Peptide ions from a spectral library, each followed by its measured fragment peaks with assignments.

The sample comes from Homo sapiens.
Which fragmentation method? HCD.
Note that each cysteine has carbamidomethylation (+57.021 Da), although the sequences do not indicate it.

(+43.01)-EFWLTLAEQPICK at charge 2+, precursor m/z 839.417
[120.081,0.11] [immonium F]  [129.102,0.09] [y1-H2O]  [145.061,0.09] [a1]  [147.113,0.09] [y1]
[159.092,0.86] [immonium W]  [173.056,0.43] [b1]  [201.087,0.06] [AE internal]  [215.139,0.08] [LT internal]
[230.077,0.08]  [258.109,0.08] [EQ internal]  [272.176,0.06]  [289.133,0.09] [y2-H2O]
[306.161,0.17] [FW-CO internal]  [307.144,0.58] [y2]  [320.124,0.60] [b2]  [329.146,0.10] [AEQ internal]
[334.155,0.24] [FW internal]  [366.182,0.06]  [371.175,0.14] [PIC internal]  [383.209,0.12] [WLT-H2O internal]
[389.186,0.06]  [397.209,0.06]  [401.219,0.07] [WLT internal]  [420.229,0.07] [y3]
[478.209,0.20] [a3]  [506.203,0.34] [b3]  [517.280,1.00] [y4]  [530.276,0.06] [y9(2+)]
[614.349,0.18]  [619.289,0.08] [b4]  [627.331,0.11]  [628.311,0.20] [y5-NH3]
[645.341,0.08] [y5]  [702.323,0.12] [b5-H2O]  [774.379,0.13] [y6]  [845.418,0.23] [y7]
[958.503,0.15] [y8]  [1059.552,0.23] [y9]  [1149.413,0.07]  [1172.630,0.10] [y10]
Assignment confidence: 0.99